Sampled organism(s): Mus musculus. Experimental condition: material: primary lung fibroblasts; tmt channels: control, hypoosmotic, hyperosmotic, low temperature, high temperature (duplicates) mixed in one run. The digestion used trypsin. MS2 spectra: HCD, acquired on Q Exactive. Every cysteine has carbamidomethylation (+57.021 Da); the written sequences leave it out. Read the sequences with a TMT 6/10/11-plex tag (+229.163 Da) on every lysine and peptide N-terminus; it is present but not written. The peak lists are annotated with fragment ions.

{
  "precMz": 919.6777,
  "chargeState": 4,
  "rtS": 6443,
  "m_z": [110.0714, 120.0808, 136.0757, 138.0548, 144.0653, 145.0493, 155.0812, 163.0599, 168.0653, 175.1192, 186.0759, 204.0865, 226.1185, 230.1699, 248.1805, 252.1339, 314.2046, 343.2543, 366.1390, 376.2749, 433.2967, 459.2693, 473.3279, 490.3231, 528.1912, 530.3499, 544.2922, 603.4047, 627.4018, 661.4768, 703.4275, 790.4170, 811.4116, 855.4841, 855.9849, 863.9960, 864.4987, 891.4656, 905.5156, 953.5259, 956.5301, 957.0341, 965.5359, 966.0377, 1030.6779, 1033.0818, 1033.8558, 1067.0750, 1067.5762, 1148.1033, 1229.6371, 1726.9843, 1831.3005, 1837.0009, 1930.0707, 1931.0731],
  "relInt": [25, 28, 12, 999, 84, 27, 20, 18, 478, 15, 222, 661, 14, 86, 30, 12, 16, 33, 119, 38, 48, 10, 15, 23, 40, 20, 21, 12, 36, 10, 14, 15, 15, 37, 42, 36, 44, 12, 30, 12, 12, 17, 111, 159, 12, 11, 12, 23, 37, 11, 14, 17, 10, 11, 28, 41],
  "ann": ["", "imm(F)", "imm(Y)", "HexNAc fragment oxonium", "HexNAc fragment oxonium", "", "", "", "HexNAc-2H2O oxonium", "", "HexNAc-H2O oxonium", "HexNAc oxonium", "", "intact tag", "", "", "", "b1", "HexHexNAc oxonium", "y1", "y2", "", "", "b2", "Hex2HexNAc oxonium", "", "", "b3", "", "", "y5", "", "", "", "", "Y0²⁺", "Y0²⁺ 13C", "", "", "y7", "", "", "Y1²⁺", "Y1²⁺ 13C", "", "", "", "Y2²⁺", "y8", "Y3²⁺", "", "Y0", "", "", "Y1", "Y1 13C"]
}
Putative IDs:
1. LFLGN(HexNAc4Hex7)YSGNVGK as its M+2 isotope	strong
Molecular formula: C148[13C]8H251N21[15N]2O76 | Calculated mass: 3672.6692 Da | Share of listed intensity explained: 86% | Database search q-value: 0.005 | Source protein: Angiopoietin-related protein 7 (Angptl7, Q8R1Q3) | Location: 240-251 | Taxon: Mus musculus